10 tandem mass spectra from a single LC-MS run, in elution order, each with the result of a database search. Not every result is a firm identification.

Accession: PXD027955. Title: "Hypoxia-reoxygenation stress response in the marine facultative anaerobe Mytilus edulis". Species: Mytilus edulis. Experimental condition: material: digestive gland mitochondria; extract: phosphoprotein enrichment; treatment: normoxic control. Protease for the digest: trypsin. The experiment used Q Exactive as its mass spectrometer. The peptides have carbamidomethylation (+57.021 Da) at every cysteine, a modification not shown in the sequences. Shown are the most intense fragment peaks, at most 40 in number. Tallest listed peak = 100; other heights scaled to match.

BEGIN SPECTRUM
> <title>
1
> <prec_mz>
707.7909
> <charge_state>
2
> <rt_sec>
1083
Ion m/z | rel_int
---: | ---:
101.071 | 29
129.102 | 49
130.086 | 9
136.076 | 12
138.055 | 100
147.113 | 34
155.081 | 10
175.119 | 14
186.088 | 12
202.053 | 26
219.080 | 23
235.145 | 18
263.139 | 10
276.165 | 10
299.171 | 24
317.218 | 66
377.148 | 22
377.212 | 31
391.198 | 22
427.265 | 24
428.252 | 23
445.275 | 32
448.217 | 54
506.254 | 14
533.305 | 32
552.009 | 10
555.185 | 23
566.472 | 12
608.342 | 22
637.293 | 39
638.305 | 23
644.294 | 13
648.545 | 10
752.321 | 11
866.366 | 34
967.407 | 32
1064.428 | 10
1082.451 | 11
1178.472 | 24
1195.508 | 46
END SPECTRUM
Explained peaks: none
Interpretation: unidentified

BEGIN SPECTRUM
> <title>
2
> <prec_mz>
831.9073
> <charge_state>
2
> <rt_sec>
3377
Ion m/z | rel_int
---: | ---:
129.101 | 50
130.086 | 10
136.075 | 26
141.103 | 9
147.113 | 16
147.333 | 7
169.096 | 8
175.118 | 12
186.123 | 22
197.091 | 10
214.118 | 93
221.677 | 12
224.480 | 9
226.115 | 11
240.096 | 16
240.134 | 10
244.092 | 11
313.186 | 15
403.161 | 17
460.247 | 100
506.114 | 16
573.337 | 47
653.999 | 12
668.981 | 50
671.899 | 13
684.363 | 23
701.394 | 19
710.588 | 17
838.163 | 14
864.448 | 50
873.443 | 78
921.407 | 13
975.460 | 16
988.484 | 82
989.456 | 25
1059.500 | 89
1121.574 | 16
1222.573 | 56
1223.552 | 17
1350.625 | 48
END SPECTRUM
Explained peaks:
m/z 147.113: y1 +K
m/z 460.247: y4 +GQQ
m/z 573.337: y5 +I
m/z 701.394: y6 +Q
m/z 864.448: y7 +Y
m/z 1121.574: y9 +EQ
m/z 1350.625: y11 +ND
m/z 214.118: b2 +VN
m/z 313.186: b3 +V
m/z 129.101: y1-H2O
m/z 130.086: y1-NH3
m/z 684.363: y6-NH3
m/z 197.091: b2-NH3
m/z 186.123: a2
m/z 136.075: imm(Y)
Interpretation: VNVNDEQYQIGQQK (prob. 0.99)
Theoretical neutral mass: 1661.8009 Da; Matched intensity: 47%; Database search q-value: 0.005; Source protein: NCK2 (MEDL_39048, A0A8S3T3G9); Taxon: Mytilus edulis; Order not fixed by the main ion series: V1-N2, N4-D5, E6-Q7, G11-Q13

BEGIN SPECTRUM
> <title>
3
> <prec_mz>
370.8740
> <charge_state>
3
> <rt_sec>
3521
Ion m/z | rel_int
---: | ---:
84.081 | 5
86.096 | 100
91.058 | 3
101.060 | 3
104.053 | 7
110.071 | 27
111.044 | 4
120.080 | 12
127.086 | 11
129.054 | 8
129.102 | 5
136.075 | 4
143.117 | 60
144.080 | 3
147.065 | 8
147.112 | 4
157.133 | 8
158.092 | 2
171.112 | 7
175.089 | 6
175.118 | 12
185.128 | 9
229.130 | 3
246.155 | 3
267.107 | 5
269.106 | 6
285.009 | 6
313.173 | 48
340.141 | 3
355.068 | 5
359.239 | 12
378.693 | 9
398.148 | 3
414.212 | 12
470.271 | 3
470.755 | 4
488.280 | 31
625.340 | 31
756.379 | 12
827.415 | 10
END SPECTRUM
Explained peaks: none
Interpretation: unidentified

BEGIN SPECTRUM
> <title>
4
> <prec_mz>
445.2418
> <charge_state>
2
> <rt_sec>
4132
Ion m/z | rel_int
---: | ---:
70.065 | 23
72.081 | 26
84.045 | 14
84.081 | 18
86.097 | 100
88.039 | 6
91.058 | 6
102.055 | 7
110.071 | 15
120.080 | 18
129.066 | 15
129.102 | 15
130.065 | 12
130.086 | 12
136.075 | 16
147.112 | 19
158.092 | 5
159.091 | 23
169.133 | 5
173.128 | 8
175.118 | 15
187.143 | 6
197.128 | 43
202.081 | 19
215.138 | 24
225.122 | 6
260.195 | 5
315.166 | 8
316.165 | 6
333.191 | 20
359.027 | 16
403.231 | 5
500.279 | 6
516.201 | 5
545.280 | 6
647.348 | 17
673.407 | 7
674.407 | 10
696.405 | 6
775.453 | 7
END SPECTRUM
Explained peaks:
m/z 175.118: y1 +R
m/z 158.092: y1-NH3
m/z 173.128: a2
m/z 72.081: imm(V)
m/z 84.045: imm(E-H2O)
m/z 84.081: imm(K-NH3)
m/z 102.055: imm(E)
Interpretation: TVEAEKGR (prob. 0.40); alternatively TVNNNSLK (prob. 0.10)

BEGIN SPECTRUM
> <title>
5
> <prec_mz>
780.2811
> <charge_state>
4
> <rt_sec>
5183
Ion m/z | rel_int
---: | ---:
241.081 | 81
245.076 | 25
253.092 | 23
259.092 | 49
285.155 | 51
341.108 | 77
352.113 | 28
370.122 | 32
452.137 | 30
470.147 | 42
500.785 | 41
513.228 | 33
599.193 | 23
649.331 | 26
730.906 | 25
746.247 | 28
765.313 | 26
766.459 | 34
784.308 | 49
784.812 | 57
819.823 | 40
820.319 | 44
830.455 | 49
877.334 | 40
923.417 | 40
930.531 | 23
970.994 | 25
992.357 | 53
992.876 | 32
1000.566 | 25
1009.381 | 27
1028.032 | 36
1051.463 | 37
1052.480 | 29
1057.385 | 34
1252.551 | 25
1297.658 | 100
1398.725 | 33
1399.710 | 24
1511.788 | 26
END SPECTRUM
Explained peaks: none
Interpretation: unknown

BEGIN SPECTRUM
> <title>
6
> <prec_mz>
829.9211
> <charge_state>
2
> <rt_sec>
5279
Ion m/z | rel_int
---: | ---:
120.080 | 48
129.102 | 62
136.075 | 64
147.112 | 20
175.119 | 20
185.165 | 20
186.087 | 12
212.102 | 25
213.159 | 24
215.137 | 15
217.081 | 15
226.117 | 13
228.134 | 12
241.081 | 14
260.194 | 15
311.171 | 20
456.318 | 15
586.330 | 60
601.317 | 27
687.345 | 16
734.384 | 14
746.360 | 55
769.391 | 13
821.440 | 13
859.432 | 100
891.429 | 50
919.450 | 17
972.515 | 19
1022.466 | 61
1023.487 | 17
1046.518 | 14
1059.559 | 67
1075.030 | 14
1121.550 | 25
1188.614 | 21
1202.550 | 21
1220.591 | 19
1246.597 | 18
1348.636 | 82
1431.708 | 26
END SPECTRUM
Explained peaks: none
Interpretation: no reliable match

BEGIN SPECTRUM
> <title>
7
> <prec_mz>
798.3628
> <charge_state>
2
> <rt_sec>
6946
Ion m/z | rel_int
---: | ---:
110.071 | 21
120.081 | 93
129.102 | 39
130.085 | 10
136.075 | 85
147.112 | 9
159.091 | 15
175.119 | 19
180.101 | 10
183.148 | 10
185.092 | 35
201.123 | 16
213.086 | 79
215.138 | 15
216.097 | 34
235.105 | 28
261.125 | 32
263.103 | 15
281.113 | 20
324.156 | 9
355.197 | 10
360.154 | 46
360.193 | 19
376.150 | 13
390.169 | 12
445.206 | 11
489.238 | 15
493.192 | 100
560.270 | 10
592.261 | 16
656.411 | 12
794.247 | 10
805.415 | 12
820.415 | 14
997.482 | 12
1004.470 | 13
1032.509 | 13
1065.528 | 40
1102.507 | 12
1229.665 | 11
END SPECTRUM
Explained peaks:
m/z 281.113: y2 +FD
m/z 493.192: y4 +PD
m/z 592.261: y5 +V
m/z 261.125: b2 +LM(ox)
m/z 390.169: b3 +E
m/z 489.238: b4 +V
m/z 560.270: b5 +A
m/z 1004.470: b9
m/z 263.103: y2-H2O
m/z 185.092: PS internal
m/z 213.086: PD internal
m/z 355.197: VAPS internal
m/z 360.154: PDF internal
m/z 360.193: PYV internal
m/z 376.150: M(ox)EV internal
m/z 445.206: PSPY internal
m/z 120.081: imm(F)
m/z 136.075: imm(Y)
Interpretation: LM(ox)EVAPSPYVPDFD (prob. 0.80)

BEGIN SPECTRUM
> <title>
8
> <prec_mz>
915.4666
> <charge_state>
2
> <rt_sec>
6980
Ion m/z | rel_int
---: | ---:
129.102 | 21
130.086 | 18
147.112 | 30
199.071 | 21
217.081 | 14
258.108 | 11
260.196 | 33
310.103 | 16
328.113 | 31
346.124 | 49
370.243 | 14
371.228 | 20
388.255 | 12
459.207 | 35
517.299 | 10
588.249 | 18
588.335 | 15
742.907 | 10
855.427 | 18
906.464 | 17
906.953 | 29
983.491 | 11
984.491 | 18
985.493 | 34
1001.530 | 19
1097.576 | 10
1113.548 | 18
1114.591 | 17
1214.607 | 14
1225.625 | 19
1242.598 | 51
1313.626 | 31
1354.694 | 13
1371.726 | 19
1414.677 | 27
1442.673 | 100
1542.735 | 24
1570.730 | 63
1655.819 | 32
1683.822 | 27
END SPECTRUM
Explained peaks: none
Interpretation: unassigned

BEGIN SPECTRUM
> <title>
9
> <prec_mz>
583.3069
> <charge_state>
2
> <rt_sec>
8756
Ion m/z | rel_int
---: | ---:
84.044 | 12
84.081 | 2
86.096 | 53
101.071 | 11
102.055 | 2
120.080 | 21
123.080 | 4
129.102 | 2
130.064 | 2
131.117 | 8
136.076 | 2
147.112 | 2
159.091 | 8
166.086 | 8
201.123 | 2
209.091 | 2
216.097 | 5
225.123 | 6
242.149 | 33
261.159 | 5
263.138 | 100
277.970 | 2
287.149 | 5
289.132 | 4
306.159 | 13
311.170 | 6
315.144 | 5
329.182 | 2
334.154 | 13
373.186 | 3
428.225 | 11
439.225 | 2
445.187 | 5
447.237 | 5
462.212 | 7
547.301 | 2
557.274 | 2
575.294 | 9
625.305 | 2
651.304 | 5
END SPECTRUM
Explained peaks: none
Interpretation: no peptide assigned

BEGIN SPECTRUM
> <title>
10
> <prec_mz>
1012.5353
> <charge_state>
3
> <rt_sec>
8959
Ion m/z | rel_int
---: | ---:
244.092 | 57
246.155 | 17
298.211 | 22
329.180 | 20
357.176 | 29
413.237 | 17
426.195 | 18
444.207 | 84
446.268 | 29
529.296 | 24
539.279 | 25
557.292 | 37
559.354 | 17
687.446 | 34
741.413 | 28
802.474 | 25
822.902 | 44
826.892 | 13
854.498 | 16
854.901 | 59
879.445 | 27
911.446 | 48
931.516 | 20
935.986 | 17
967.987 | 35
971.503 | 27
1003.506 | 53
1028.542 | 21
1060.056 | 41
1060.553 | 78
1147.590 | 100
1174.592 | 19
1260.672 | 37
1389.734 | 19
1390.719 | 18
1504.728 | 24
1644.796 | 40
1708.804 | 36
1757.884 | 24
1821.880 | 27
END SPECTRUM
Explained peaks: none
Interpretation: unknown